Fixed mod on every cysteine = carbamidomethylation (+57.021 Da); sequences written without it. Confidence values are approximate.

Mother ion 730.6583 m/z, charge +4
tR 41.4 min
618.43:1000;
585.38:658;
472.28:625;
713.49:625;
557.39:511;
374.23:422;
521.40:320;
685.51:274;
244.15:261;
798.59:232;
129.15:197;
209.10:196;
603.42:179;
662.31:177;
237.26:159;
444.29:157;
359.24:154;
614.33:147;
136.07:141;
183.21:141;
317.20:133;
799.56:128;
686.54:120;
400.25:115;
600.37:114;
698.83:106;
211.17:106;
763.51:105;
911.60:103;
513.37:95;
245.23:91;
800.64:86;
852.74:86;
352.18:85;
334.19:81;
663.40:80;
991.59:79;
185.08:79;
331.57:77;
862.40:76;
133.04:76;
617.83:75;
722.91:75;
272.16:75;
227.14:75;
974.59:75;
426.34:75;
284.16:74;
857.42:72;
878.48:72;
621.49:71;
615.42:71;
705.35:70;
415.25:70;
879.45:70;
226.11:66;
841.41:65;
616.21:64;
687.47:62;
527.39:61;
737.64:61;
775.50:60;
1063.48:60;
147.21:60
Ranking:
1. HVDPAAAIQQGKVESSKDFLIATLKPR, secure
Modified residues: none
Error: +2.2 ppm
Matched intensity: 23%
Cleavages seen: 13 of 26
Protein: Fumarate reductase iron-sulfur subunit (frdB, P0AC49)
Protein positions: 218-244
Measured neutral mass: 2918.604 Da
Order not shown by the fragments: H1-V2, P4-A7, Q9-K12, V13-E14, S15-F19, P26-R27
Peak annotations:
  209.10 a2
  237.26 b2
  272.16 y2
  334.19 b3-H2O
  352.18 b3
  400.25 y3
  513.37 y4
  614.33 y5
  615.42 y5 iso1
  662.31 b7
  663.40 b7 iso1
  685.51 y6
  686.54 y6 iso1
  722.91 b14^2
  775.50 b8
  798.59 y7
  799.56 y7 iso1
  852.74 y15^2
  911.60 y8

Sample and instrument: Sample organism: Escherichia coli. Sample conditions: material: cell pellet; medium: Mueller-Hinton II broth; time: overnight culture. Digested with trypsin. The mass spectrometer used was Orbitrap Fusion Lumos, with HCD as the fragmentation method. Fragment m/z values are accurate only to about 0.5.